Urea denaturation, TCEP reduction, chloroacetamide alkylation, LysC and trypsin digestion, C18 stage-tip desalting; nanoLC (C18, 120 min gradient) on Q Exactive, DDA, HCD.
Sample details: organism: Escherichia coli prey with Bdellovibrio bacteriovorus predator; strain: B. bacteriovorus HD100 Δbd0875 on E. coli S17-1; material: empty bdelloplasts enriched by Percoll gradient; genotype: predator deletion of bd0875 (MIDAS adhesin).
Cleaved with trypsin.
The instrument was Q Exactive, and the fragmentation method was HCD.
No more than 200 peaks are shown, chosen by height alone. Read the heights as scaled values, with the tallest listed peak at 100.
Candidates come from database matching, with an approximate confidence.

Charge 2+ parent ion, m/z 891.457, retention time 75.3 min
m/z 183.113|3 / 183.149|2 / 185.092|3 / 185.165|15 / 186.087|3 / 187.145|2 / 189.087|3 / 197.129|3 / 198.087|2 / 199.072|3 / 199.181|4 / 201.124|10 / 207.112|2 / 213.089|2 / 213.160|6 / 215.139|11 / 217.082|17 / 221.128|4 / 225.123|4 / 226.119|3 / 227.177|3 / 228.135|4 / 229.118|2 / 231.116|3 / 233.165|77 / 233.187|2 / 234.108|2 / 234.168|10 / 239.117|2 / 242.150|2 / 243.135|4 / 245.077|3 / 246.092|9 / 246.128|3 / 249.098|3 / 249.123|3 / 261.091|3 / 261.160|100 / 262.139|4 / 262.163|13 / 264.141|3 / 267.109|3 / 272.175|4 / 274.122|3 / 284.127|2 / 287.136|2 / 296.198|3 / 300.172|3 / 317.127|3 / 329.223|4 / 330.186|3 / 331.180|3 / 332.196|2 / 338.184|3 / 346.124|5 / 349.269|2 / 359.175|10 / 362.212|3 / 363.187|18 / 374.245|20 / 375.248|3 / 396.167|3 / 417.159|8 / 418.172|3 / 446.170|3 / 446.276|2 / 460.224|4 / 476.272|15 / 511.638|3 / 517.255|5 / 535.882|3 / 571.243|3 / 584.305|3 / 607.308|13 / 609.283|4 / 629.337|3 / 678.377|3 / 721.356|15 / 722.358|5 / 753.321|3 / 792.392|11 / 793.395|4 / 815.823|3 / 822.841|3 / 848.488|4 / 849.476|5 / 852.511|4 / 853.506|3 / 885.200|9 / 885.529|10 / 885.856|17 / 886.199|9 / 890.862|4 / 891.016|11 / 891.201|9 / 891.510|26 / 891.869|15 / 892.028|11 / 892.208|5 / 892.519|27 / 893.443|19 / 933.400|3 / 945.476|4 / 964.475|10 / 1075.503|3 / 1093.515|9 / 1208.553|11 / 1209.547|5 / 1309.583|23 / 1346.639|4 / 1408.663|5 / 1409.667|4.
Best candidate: FLIVTDEATANMLTDK [almost certain]
Chemical formula: C78H128N18O27S
Share of listed intensity explained: 62%
Bond coverage: 13 of 15
Measured neutral mass: 1780.899 Da
Peaks accounted for: 262.139: y2 | 363.187: y3 | 476.272: y4 | 607.308: y5 | 721.356: y6 | 792.392: y7 | 893.443: y8 | 964.475: y9 | 1093.515: y10 | 1208.553: y11 | 1309.583: y12 | 1408.663: y13 | 261.160: b2 | 374.245: b3 | 1075.503: y10-H2O | 233.165: a2 | 183.113: int VT-H2O | 185.165: int IV-CO | 186.087: int AN | 187.145: int LT-CO | 189.087: int TD-CO | 197.129: int LT-H2O | 199.072: int TD-H2O | 199.181: int LI-CO | 201.124: int VT | 213.160: int IV | 215.139: int LT | 217.082: int TD | 227.177: int LI | 245.077: int DE | 246.092: int NM | 287.136: int TAN | 317.127: int ANM | 346.124: int TDE | 359.175: int NML | 417.159: int TDEA | 418.172: int TANM | 460.224: int NMLT | 234.168: a2 13C | 262.163: b2 13C | 375.248: b3 13C | 722.358: y6 13C | 793.395: y7 13C | 1209.547: y11 13C | 1409.667: y13 13C